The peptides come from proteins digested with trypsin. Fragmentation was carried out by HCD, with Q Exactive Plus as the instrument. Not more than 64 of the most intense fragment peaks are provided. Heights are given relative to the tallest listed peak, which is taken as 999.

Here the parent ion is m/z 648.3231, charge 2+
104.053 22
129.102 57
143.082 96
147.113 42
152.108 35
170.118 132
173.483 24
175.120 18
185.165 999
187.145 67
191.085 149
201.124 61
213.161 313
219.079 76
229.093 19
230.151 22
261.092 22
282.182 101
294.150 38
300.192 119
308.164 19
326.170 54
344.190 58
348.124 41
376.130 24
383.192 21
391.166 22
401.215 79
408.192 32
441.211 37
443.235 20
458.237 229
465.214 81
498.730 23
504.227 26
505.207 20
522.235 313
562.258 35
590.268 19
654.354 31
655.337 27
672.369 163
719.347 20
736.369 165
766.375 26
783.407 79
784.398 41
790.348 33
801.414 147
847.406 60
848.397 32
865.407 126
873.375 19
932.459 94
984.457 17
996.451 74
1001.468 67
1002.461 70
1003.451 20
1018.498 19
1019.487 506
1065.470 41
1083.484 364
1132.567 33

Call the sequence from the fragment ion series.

Precursor m/z 648.3231 at 2+ works out to 1294.632 Da neutral mass.

y series, read from the C-terminus, beginning at water plus a proton (19.018):
y1 147.113: +128.095 = K
y2 294.150: +147.037 = M(+15.99)
y3 408.192: +114.042 = N
y4 465.214: +57.022 = G
y5 522.235: +57.021 = G
y ion 736.369: +214.134 = a gap that could be L/I + T
y ion 865.407: +129.038 = E
y ion 996.451: +131.044 = M
y ion 1083.484: +87.033 = S
Step from the final y ion to the whole peptide (MH+): 212.15 = a gap that could be L/I + V

b fragments, read from the N-terminus, starting with one proton (1.007):
b2 213.161: +212.154 = a gap that could be L/I + V
b3 300.192: +87.031 = S

Result: [gap 212.154]SME[gap 214.134]GGNM(ox)K, incomplete where a mass is shown.

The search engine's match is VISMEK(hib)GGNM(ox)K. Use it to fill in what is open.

VI weighs 212.152, for the gap of 212.154.
K(hib) weighs 214.132, for the gap of 214.134.
Total: 1294.626 Da calculated, 1294.632 Da from the precursor.

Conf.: 0.90
Assignments: 185.165: a2+ | 1019.487: y9-CH4SO+ | 1083.484: y9+ | 522.235: y5+ | 213.161: b2+ | 458.237: y5-CH4SO+ | 736.369: y6+ | 672.369: y6-CH4SO+ | 191.085: internal SM-CO | 801.414: y7-CH4SO+ | 865.407: y7+ | 300.192: b3+ | 282.182: b3-H2O+ | 932.459: y8-CH4SO+ | 465.214: y4+ | 401.215: y4-CH4SO+ | 219.079: internal SM | 996.451: y8+ | 201.124: internal IS | 847.406: y7-H2O+ | 129.102: y1-H2O+ | 147.113: y1+ | 1065.470: y9-H2O+ | 348.124: internal SME | 294.150: y2+ | 562.258: internal SMEK(hib) | 1132.567: y10-CH4SO+ | 408.192: y3+ | 376.130: internal GGNM(ox) | 498.730: y8++ | 391.166: y3-NH3+ | 230.151: y2-CH4SO+ | 261.092: internal ME | 104.053: M immonium | 505.207: y5-NH3+ | 719.347: y6-NH3+ | 229.093: internal GGN